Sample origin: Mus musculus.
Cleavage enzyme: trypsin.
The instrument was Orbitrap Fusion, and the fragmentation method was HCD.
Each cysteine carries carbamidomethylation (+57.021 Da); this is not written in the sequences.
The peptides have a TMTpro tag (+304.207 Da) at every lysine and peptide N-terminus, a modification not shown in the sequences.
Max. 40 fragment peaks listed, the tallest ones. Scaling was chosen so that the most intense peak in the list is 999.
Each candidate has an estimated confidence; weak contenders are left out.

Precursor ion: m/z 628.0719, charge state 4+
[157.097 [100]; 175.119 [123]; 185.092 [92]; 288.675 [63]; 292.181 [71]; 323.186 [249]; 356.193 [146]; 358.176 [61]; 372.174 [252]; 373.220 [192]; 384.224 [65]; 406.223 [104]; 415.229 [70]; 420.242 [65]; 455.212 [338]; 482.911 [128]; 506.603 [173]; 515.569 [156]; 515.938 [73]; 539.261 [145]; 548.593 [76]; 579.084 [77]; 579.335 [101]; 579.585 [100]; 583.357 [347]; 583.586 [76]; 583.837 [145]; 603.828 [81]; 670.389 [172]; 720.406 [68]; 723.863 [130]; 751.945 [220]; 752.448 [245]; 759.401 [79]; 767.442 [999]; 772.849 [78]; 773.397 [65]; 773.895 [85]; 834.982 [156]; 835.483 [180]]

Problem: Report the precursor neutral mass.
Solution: Mass (neutral) 2508.258 Da, computed as (m/z − 1.00728) × 4.

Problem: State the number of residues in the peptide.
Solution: Residues: 19.

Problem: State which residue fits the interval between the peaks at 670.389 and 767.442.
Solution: The observed gap, 97.053, agrees with the residue mass of proline (P), 97.053.

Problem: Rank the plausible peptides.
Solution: DRS[+79.9663]PS[+79.9663]PLRGNVVPSPLPTR 99%

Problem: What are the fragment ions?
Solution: 767.442: y7, 583.357: y5, 455.212: b5-98(2+), 372.174: b3(2+), 323.186: b3-98(2+), 752.448: y14(2+) M+1, 751.945: y14(2+), 373.220: y3, 835.483: y16-98(2+) M+1, 670.389: y6, 515.569: b10(3+), 834.982: y16-98(2+), 356.193: y3-17, 723.863: b10-98(2+), 175.119: y1, 157.097: int PS-28, 185.092: int PS, 773.895: b11-98(2+) M+1, 772.849: b10(2+), 548.593: b11(3+), 292.181: y5(2+), 773.397: b11-98(2+), 420.242: b1, 384.224: y7(2+), 288.675: b2(2+)

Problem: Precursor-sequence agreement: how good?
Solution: Computed m/z 628.0717, giving +0.4 ppm error.

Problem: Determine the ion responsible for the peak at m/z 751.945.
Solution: m/z 751.945 represents y14(2+), namely the last 14 residues (PLRGNVVPSPLPTR), charge 2+.

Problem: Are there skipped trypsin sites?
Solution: n = 2; after R2 and R8.